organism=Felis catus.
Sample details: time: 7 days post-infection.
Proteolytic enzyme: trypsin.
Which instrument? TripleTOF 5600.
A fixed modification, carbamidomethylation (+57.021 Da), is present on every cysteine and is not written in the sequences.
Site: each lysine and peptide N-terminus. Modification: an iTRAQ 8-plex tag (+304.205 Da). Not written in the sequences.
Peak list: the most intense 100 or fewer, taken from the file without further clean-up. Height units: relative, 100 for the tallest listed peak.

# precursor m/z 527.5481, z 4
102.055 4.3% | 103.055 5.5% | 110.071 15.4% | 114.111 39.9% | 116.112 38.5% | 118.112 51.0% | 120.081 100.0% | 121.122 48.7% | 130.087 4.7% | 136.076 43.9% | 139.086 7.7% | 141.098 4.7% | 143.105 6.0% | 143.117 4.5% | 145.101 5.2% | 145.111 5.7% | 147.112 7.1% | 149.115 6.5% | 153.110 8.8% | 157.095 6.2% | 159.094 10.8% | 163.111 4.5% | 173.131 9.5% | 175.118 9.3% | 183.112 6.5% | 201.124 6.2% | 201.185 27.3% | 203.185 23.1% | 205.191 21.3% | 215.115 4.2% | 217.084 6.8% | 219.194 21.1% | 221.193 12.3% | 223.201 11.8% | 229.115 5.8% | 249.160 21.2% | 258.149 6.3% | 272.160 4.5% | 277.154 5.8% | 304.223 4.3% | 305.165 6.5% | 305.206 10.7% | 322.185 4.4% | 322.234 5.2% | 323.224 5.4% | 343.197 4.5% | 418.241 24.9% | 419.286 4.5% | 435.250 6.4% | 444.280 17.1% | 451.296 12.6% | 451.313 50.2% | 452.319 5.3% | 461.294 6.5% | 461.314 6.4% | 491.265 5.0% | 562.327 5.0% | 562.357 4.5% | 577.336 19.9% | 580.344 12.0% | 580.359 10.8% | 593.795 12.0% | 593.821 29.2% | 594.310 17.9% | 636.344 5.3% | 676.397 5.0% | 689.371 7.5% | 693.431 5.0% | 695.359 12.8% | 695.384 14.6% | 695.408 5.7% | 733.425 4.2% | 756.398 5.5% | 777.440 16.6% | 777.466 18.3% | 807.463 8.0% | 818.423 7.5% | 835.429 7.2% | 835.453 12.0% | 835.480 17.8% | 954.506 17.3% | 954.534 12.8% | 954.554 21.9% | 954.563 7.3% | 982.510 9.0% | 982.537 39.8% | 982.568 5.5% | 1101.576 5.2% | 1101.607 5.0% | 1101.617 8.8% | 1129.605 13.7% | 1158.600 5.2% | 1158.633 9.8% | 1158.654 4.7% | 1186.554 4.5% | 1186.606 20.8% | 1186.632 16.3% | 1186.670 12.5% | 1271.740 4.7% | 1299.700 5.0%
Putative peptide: RPYNFFGILDEK - confident, 99%
Modifications: only the fixed ones | Calculated mass: 2106.1723 Da | Mass error: -4.3 ppm | Share of listed intensity explained: 37% | Bond coverage: 9 of 11 | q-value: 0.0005 | Taxon: Felis catus
Peaks accounted for: imm(E) = 102.06, reporter = 114.11, reporter = 116.11, reporter = 118.11, reporter = 121.12, imm(Y) = 136.08, b4^2 = 418.24, y1 = 451.31, y1 isotope = 452.32, b1 = 461.31, y2-H2O = 562.36, y2 = 580.36, b7^2 = 593.82, a3 = 693.43, y3 = 695.38, b4 = 835.48, b5 = 982.54, a6 = 1101.61, b6 = 1129.61, a7 = 1158.63, b7 = 1186.63, b8 = 1299.70